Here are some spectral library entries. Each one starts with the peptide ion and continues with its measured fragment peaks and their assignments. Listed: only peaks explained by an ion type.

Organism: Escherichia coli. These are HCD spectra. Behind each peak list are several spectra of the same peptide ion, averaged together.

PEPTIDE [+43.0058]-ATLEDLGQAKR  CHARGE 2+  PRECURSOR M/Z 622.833
86.10 -- 100 L/I immonium;
115.05 -- 16 b1;
175.12 -- 32 y1;
187.15 -- 22 TL-CO internal;
197.13 -- 16 TL-H2O internal;
198.09 -- 26 b2-H2O;
215.14 -- 19 TL internal;
216.10 -- 57 b2;
243.13 -- 11 LE internal;
311.17 -- 30 b3-H2O;
329.18 -- 24 b3;
358.16 -- 12 LED internal;
458.75 -- 14 y8 2+;
515.29 -- 21 y9 2+;
559.34 -- 57 y5;
565.81 -- 22 y10 2+;
614.33 -- 16 parent-NH3 2+;
672.42 -- 47 y6;
787.45 -- 66 y7;
916.49 -- 83 y8;
1029.57 -- 25 y9
Est. probability: 99%

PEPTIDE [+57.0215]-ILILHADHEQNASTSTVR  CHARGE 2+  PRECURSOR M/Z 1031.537
143.12 -- 36 a1;
175.12 -- 23 y1;
201.12 -- 10 TV internal;
256.20 -- 67 a2;
284.20 -- 100 b2;
324.13 -- 7 HAD internal;
397.28 -- 81 b3;
510.37 -- 20 b4;
647.43 -- 21 b5;
718.46 -- 14 b6;
833.49 -- 13 b7;
963.49 -- 16 y9;
1092.53 -- 19 y10;
1229.59 -- 44 y11;
1344.61 -- 39 y12;
1415.65 -- 50 y13;
1552.71 -- 49 y14;
1665.80 -- 22 y15;
1778.87 -- 15 y16
Est. probability: 99%

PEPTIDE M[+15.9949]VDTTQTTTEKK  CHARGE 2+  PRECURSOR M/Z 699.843
129.10 -- 57 y1-H2O;
130.09 -- 25 y1-NH3;
147.11 -- 42 y1;
275.21 -- 52 y2;
316.15 -- 35 VDT internal;
468.75 -- 23 y8 2+;
505.30 -- 30 y4;
519.28 -- 32 y9 2+;
567.79 -- 24 y10-H2O 2+;
576.79 -- 43 y10 2+;
606.35 -- 39 y5;
707.39 -- 97 y6;
817.44 -- 19 y7-H2O;
818.42 -- 41 y7-NH3;
835.45 -- 66 y7;
936.50 -- 100 y8;
1037.55 -- 39 y9;
1152.57 -- 88 y10
Est. probability: 99%